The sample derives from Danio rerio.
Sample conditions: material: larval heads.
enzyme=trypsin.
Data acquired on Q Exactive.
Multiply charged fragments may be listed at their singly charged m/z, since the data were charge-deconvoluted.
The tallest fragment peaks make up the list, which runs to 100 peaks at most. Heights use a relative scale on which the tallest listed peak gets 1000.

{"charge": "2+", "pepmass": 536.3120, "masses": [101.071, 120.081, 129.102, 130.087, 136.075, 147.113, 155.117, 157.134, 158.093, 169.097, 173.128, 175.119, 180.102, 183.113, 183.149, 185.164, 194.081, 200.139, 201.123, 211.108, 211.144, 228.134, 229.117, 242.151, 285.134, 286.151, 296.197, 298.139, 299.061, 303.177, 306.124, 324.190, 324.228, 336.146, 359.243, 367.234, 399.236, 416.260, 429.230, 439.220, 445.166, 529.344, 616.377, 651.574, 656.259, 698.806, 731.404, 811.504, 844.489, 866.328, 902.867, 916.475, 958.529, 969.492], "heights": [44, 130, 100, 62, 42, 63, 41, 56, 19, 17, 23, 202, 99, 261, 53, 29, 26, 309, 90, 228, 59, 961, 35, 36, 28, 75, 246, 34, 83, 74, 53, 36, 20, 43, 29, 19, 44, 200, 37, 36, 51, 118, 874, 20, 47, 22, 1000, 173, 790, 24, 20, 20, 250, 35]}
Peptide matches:
1) INIDSIIQR	tentative, 50%
2) LNIDSIIQR	tentative, 50%
Observed mass: 1070.609 Da
Labelled peaks (first sequence):
  731.404 y6
  228.134 b2
  616.377 y5
  844.489 y7
  200.139 a2
  183.113 internal SI-H2O
  958.529 y8
  211.108 b2-NH3
  175.119 y1
  416.260 y3
  529.344 y4
  201.123 internal SI
  286.151 y2-NH3
  303.177 y2
  399.236 y3-NH3
  101.071 imm. Q
  324.190 b3-NH3
  242.151 internal IQ
  439.220 b4-NH3
  229.117 internal ID
  173.128 internal SI-CO
  158.093 y1-NH3